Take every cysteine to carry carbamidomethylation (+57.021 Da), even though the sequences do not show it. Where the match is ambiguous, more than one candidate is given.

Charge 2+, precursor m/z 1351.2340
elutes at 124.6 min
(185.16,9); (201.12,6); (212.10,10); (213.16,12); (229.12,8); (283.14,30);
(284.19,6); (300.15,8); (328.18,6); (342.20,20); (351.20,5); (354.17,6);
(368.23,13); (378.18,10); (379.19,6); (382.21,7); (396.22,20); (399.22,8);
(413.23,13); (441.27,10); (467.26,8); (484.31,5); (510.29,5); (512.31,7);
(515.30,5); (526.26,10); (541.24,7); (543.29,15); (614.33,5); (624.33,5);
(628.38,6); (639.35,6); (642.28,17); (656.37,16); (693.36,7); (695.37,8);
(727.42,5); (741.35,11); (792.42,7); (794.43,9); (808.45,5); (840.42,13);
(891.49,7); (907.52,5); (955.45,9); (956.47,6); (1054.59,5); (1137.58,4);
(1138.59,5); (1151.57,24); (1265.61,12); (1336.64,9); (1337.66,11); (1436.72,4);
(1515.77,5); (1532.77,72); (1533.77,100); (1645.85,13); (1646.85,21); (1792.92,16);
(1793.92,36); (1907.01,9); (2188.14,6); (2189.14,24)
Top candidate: LVEVAPNAIFVLVANPVDVVTYCAK (99%)
Modifications: only the fixed ones
Calculated mass: 2700.4561 Da
Precursor mass error: -1.0 ppm
Bond coverage: 16 of 24
Measured neutral mass: 2700.453 Da
Residues the ladder does not order: L1-V2, P6-A8, V11-V13, P16-V17, C23-K25
Interpreted peaks: y(3) at 378.18, y(4) at 541.24, y(5) at 642.28, y(6) at 741.35, y(7) at 840.42, y(8) at 955.45, y(10) at 1151.57, y(11) at 1265.61, y(12) at 1336.64, b(2) at 213.16, b(3) at 342.20, b(4) at 441.27, b(5) at 512.31, b(8) at 794.43, b(9) at 907.52, b(10) at 1054.59, y(2)-NH3 at 201.12, a(2) at 185.16, a(5) at 484.31, APN internal at 283.14, LVA internal at 284.19, EVA internal at 300.15, VEV internal at 328.18, APNA internal at 354.17, VAPN internal at 382.21, PNAI internal at 396.22, VEVA internal at 399.22, VDVV internal at 413.23, PVDVV internal at 510.29, PNAIF internal at 543.29

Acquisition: Calculus (<10 mg) decalcified with EDTA (Tryps-IN protocol); EDTA supernatant and washed pellet fractions digested with trypsin and Lys-C, C18 StageTip cleanup; LC-MS/MS on Orbitrap Q Exactive Plus. Recorded for this sample: organism: Homo sapiens; material: dental calculus (archaeological). Proteins were cut into peptides with trypsin. Instrument: Q Exactive Plus, HCD.